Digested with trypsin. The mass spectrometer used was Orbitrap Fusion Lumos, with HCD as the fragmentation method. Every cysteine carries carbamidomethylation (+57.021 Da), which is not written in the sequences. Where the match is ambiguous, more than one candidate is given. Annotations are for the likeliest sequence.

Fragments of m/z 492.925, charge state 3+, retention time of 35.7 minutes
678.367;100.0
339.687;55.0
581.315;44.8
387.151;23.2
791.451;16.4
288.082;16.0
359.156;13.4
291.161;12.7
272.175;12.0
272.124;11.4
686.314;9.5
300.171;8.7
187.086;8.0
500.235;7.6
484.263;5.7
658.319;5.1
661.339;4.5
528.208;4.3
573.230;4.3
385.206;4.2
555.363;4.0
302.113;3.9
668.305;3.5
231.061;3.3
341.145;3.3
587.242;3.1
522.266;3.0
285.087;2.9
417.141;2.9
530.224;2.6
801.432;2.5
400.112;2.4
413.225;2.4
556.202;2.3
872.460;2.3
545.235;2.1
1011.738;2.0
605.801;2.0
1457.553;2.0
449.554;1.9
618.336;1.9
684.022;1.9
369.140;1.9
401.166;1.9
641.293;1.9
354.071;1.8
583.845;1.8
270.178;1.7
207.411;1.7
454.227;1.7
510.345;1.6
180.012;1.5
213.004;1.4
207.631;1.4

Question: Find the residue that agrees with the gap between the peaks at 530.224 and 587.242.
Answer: The spacing comes out at 57.018. That corresponds to glycine (G), residue mass 57.021.

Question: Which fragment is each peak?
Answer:
678.37	y(6)+
339.69	y(6)++
581.32	y(5)+
387.15	int. DDGV
791.45	y(7)+
288.08	int. DDG
291.16	y(5)++
272.18	a(2)+
272.12	int. DGV
686.31	b(6)+
300.17	b(2)+
484.26	y(4)+
658.32	a(6)+
661.34	y(6)-NH3+
385.21	int. DGVI
302.11	int. WD
668.31	b(6)-H2O+
231.06	int. DD
587.24	b(5)+
417.14	int. WDD
530.22	b(4)+
413.23	y(3)+
270.18	int. GVI

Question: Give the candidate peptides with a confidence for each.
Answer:
1. LWDDGVIPPAHTR (prob. 0.99)

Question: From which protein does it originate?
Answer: methylcrotonoyl-CoA carboxylase (CTHT_0013320, G0S1E6, Chaetomium thermophilum), residues 572 to 584.